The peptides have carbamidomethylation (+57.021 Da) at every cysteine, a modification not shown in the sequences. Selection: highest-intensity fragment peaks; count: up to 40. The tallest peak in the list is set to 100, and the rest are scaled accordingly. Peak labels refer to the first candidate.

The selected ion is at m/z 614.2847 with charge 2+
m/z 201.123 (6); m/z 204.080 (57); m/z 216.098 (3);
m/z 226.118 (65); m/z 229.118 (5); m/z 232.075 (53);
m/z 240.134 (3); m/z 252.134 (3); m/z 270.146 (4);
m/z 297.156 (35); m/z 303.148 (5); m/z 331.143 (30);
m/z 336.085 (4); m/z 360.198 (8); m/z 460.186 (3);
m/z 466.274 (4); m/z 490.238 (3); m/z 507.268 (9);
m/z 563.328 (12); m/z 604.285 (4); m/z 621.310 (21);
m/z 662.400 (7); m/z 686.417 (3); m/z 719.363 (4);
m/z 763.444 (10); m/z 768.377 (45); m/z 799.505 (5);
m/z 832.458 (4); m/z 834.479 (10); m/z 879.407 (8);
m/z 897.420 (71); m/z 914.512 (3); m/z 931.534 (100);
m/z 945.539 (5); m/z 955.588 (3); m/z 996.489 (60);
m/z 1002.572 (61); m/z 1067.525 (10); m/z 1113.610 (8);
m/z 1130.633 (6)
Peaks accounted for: y3 (360.198) | y4 (507.268) | y5 (621.310) | y6 (768.377) | y7 (897.420) | y8 (996.489) | y9 (1067.525) | b2 (232.075) | b3 (331.143) | b4 (460.186) | y4-NH3 (490.238) | y5-NH3 (604.285) | y7-H2O (879.407) | a2 (204.080) | a3 (303.148) | internal VE-CO (201.123) | internal VE (229.118)
Top hit: CAVEFNFGQR
P(correct): 0.99
Modifications: only the fixed ones
Elemental formula: C53H78N16O16S
Explained intensity: 52%
Bond coverage: 7 of 9
From protein: Heterogeneous nuclear ribonucleoprotein U-like protein 1 (HNRNPUL1, Q9BUJ2)
Taxon: Homo sapiens
Measured neutral mass: 1226.555 Da
Order not shown by the fragments: G8-R10

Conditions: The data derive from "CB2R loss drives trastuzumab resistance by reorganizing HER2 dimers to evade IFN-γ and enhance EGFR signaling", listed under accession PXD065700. The sample was prepared from Homo sapiens. HEK293T cells stably expressing HER2, HA-tagged CB2R, or both, and wild-type cells, were used in co-immunoprecipitation proteomics to find proteins that interact with each receptor alone or with the HER2-CB2R heterodimer. The work belongs to a study of how CB2R loss drives trastuzumab resistance in HER2+ breast cancer. Cell lysis in GST buffer, co-immunoprecipitation (G-Sepharose or anti-HA beads), SDS-PAGE, in-gel trypsin digestion; nano Easy-nLC 1000 C18, 102-min gradient, Q Exactive DDA top 15; Mascot/Proteome Discoverer search. Recorded for this sample: strain: HEK293T; material: cells; genotype: wild type. Protease for the digest: trypsin. Data were collected with HCD fragmentation on Q Exactive.